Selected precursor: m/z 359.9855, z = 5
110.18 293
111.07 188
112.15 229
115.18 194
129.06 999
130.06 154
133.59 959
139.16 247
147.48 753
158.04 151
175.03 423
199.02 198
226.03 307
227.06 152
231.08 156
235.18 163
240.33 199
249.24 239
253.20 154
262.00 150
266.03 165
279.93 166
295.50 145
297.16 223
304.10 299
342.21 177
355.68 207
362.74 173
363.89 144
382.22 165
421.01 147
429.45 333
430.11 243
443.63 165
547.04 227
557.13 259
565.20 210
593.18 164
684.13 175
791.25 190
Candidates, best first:
#1 RHPERPIPEHNEER (probable, 95%)
Formula: C75H118N28O24
Calculated monoisotopic mass: 1794.8874 Da
Matched intensity: 38%
Cleavages seen: 6 of 13
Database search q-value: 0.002
From protein: La protein homolog (La, P40796)
Position in protein: 129-142
Protein's organism: Drosophila melanogaster
Observed mass: 1794.891 Da
Residues the ladder does not order: R1-H2, P3-I7, P8-E9, N11-E12
Fragment matches: 175.03 -> y1, 304.10 -> y2, 547.04 -> y4, 684.13 -> y5, 147.48 -> b2++, 443.63 -> b7++, 557.13 -> b9++, 158.04 -> y1-NH3, 129.06 -> a1, 266.03 -> a2, 110.18 -> imm. H

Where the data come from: Species listed for the study: Drosophila melanogaster and Homo sapiens. Conditions of this sample: strain: S2. The digesting enzyme was trypsin. Instrument of acquisition: Orbitrap Fusion. The fragment scans are low resolution (about ±0.5 m/z).